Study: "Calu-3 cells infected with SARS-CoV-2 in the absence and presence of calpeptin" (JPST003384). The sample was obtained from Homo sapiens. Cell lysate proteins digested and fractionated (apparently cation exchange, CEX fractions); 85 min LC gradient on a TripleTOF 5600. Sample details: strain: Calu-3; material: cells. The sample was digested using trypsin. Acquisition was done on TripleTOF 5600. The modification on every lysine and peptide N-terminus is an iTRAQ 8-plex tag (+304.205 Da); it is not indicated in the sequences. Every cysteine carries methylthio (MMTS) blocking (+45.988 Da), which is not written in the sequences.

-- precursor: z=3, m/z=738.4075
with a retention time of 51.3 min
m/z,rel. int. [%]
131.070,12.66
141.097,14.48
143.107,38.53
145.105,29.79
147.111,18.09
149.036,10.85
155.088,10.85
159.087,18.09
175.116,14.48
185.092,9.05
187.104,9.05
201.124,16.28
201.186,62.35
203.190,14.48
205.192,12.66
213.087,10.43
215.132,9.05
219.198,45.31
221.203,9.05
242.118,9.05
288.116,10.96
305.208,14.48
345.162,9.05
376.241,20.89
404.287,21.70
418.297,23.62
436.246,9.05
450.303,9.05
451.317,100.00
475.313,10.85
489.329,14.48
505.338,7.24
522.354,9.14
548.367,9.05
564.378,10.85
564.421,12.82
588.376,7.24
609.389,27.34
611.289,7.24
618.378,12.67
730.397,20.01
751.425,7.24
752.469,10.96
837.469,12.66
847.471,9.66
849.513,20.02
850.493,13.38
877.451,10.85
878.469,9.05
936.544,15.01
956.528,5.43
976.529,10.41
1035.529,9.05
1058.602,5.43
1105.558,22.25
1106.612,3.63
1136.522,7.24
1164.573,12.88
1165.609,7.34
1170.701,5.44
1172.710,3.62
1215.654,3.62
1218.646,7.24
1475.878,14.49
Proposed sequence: LAETQEEISAEVSAK
ID confidence: very high
Mods: only the fixed ones
Chemical formula: C81[13C]14H161N23[15N]2O34
Calculated mass: 2212.2048 Da
Error: -1.9 ppm
Bond coverage: 10 of 14
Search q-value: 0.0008
Protein match: Putative RNA-binding protein Luc7-like 1 (LUC7L, Q9NQ29)
Fragment assignments:
451.317,y1
609.389,y3
418.297,b1
1105.558,b7
489.329,b2
618.378,b3
288.116,int SAE
976.529,b6
847.471,b5
522.354,y2
505.338,y2-NH3
1218.646,b8